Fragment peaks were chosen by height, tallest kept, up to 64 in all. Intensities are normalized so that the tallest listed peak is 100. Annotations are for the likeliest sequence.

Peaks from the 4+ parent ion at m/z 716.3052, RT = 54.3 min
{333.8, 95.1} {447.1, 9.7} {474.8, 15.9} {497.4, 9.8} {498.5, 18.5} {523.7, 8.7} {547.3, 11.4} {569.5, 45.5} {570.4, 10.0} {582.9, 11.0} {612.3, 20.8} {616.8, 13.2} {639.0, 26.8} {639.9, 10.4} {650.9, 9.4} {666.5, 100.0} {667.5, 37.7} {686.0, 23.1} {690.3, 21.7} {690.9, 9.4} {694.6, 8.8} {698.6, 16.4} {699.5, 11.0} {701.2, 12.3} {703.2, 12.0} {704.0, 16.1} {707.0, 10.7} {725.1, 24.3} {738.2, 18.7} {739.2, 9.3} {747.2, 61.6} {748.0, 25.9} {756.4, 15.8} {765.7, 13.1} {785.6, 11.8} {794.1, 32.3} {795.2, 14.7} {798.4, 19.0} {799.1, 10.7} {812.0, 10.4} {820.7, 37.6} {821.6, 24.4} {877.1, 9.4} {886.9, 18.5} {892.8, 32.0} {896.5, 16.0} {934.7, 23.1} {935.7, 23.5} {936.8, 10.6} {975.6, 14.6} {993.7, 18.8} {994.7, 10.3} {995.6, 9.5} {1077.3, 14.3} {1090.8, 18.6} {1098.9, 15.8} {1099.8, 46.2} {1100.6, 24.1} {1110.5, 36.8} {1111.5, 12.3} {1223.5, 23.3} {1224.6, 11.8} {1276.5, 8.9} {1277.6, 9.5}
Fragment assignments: 569.5 y5, 666.5 y6, 333.8 y6(2+), 993.7 y9, 497.4 y9(2+), 698.6 y12(2+), 747.2 y13(2+), 820.7 y14(2+), 877.1 y15(2+), 934.7 y16(2+), 1110.5 b10, 1223.5 b11, 686.0 b12(2+), 935.7 b16(2+), 1098.9 b19(2+), 896.5 y8 or b8, 570.4 y5 13C, 667.5 y6 13C, 994.7 y9 13C, 1111.5 b10 13C, 1224.6 b11 13C
Best candidate: TSFDQDSDVDIFPSDFPTEPPSLPR with an iron(III) ion in place of three protons (+52.911 Da); the site is not settled
Confidence: 90%
Protein match: DNA topoisomerase 2-beta (TOP2B, Q02880) | Residues: 1575-1599 | Protein's organism: Homo sapiens | Measured neutral mass: 2861.192 Da

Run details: The origin of the sample is Homo sapiens. In vitro kinase assay, SDS-PAGE, TOP2B band excised; in-gel reduction (TCEP), alkylation (iodoacetamide), trypsin digestion; nano C18 LC, 60 min gradient; LTQ-Orbitrap Velos Pro, positive mode, top-10 data-dependent CID; Mascot phosphosite search. Sample details: strain: HEK293 (protein source); material: recombinant deubiquitinated TOP2B protein, gel band; method: nano C18 LC-MS/MS, LTQ-Orbitrap Velos Pro, CID top-10. Digestion of the proteins employed trypsin. Peptide fragmentation: CID. Fragment m/z values are accurate only to about 0.5.